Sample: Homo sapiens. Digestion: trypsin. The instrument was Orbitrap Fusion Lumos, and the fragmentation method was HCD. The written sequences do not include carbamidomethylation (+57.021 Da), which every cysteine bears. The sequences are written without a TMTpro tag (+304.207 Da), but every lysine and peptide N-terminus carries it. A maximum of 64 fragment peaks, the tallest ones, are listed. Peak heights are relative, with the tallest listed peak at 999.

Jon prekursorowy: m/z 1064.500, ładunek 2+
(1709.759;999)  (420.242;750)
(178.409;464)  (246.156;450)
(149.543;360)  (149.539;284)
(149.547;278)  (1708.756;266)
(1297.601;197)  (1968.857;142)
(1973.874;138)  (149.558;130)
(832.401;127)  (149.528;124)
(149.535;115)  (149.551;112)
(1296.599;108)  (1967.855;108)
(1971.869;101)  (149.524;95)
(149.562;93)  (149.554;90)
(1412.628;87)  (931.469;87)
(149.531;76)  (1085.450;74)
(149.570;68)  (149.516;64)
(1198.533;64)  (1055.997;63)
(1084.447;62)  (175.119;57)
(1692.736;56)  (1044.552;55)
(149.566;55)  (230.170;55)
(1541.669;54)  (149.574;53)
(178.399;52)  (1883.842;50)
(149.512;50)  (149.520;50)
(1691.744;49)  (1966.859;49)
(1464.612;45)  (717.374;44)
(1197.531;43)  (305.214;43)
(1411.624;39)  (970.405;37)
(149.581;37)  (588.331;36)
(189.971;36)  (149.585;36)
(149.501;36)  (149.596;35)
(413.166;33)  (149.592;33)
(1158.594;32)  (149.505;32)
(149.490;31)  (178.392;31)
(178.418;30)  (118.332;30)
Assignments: y1 = 175.119 | y2 = 246.156 | y8 = 970.405 | y9 = 1084.447 | y10 = 1197.531 | y11 = 1296.599 | y12 = 1411.624 | y15 = 1708.756 | b1 = 420.242 | b3 = 588.331 | b4 = 717.374 | b5 = 832.401 | b6 = 931.469 | b7 = 1044.552 | b8 = 1158.594 | y15-NH3 = 1691.744 | int(PAED) = 413.166 | intact tag = 305.214 | y9 13C = 1085.450 | y10 13C = 1198.533 | y15-NH3 13C = 1692.736
Peptide call: DPAEDVINTQCGYDAR
Assignment confidence: 99%
Alternatives: none found
Monoisotopic mass: 2126.9863 Da | Explained intensity: 33% | Backbone bonds with an ion: 9 of 15 | From protein: Tetraspanin-5 (TSPAN5, P62079) | Location: 190-205 | Organism: Homo sapiens | Neutral mass: 2126.985 Da